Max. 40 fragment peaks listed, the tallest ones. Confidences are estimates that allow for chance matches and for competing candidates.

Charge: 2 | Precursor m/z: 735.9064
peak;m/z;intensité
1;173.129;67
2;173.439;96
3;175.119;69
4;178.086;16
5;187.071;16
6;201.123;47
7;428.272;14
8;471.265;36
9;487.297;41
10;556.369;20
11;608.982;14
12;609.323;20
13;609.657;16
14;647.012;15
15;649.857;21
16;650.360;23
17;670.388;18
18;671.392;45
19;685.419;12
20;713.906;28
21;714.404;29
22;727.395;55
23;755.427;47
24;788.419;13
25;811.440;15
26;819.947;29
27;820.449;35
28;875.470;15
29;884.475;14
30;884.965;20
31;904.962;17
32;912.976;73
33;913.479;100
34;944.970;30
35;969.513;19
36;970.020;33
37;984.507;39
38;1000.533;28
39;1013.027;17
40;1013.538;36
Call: RKADELVGDLQAR [fairly confident, 90%]
Mods: none
Molecular formula: C61H107N21O21
Theoretical neutral mass: 1469.7950 Da
Precursor error: +2.2 ppm
Share of listed intensity explained: 21%
Bonds covered: 3 of 12
Precursor neutral mass: 1469.798 Da
Peaks accounted for: 175.119 = y1, 471.265 = b4, 487.297 = y4, 727.395 = prec-NH3++, 984.507 = b9, 1000.533 = y9

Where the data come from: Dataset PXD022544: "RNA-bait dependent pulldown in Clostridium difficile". The material is from Clostridioides difficile 630. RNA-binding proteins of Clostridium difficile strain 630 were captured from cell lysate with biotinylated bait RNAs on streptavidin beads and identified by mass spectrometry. Sample details: strain: 630; material: cell lysate; extract: RNA-bait pull-down eluate (streptavidin beads). The digesting enzyme was trypsin. Data were collected with HCD fragmentation on Orbitrap Fusion.